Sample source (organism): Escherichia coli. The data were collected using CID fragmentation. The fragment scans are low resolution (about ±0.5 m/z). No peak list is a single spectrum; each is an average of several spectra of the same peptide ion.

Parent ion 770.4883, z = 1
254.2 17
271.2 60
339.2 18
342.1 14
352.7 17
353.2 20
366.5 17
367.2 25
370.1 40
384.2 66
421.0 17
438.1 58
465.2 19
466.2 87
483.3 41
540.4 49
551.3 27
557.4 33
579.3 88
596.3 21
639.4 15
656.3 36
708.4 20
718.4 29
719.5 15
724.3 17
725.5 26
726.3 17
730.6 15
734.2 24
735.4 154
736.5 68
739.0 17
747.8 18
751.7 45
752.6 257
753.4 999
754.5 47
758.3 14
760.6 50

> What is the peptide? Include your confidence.
NVGVLLR
Estimated probability: 99%

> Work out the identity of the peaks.
- 466.2: b5-NH3
- 579.3: b6-NH3
- 752.6: parent-H2O
- 753.4: parent-NH3

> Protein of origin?
Elongation factor Tu 2 (tufB, P0CE48), residues 274 to 280; the same sequence is also encoded elsewhere (other genes: 1).

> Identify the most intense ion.
Ion: parent-NH3. m/z: 753.4. Corresponds to the whole peptide after loss of ammonia.